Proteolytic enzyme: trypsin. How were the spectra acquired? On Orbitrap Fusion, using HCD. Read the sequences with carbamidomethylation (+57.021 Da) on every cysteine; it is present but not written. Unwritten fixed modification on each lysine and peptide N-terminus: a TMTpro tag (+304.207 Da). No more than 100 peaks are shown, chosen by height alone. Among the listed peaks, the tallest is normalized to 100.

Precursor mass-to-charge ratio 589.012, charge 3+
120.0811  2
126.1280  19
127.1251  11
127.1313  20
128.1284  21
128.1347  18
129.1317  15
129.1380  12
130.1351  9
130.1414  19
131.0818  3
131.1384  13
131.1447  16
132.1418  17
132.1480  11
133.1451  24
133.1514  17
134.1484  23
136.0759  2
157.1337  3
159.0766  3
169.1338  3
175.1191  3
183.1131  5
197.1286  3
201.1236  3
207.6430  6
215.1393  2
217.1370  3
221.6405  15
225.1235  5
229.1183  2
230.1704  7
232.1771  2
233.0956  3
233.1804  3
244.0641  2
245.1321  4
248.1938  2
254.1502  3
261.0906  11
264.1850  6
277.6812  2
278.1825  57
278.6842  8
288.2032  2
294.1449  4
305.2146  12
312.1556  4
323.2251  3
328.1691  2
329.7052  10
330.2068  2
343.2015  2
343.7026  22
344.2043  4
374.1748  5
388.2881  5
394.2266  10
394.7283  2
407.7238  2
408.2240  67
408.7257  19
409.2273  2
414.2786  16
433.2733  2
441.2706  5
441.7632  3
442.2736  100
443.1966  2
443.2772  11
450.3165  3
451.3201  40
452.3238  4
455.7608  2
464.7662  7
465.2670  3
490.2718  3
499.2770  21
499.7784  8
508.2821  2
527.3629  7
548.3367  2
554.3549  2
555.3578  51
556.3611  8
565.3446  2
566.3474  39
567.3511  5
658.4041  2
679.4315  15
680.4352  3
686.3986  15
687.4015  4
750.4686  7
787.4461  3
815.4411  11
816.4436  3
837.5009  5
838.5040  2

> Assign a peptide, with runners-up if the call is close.
HLMELSALDK
Chance of being right: 99%
Other contenders: nothing close

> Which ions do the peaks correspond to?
{"126.1280": "tag reporter", "127.1251": "tag reporter", "127.1313": "tag reporter", "128.1284": "tag reporter", "128.1347": "tag reporter", "129.1317": "tag reporter", "129.1380": "tag reporter", "130.1351": "tag reporter", "130.1414": "tag reporter", "131.0818": "internal SA-CO", "131.1384": "tag reporter", "131.1447": "tag reporter", "132.1418": "tag reporter", "132.1480": "tag reporter", "133.1451": "tag reporter", "133.1514": "tag reporter", "134.1484": "tag reporter", "159.0766": "internal SA", "183.1131": "internal LS-H2O", "201.1236": "internal LS", "217.1370": "internal LM-CO", "221.6405": "b1(2+)", "229.1183": "internal LD", "233.0956": "internal ME-CO", "245.1321": "internal LM", "261.0906": "internal ME", "278.1825": "b2(2+)", "278.6842": "b2(2+) isotope", "305.2146": "cleaved tag", "343.7026": "b3(2+)", "344.2043": "b3(2+) isotope", "374.1748": "internal LME", "408.2240": "b4(2+)", "408.7257": "b4(2+) isotope", "409.2273": "b4(2+) 2nd isotope", "414.2786": "a1", "442.2736": "b1", "443.2772": "b1 isotope", "451.3201": "y1", "452.3238": "y1 isotope", "455.7608": "b5-H2O(2+)", "464.7662": "b5(2+)", "465.2670": "b5(2+) isotope", "499.2770": "b6-H2O(2+)", "499.7784": "b6-H2O(2+) isotope", "508.2821": "b6(2+)", "527.3629": "a2", "548.3367": "y2-H2O", "555.3578": "b2", "556.3611": "b2 isotope", "566.3474": "y2", "567.3511": "y2 isotope", "658.4041": "a3", "679.4315": "y3", "680.4352": "y3 isotope", "686.3986": "b3", "687.4015": "b3 isotope", "750.4686": "y4", "787.4461": "a4", "815.4411": "b4", "816.4436": "b4 isotope", "837.5009": "y5", "838.5040": "y5 isotope"}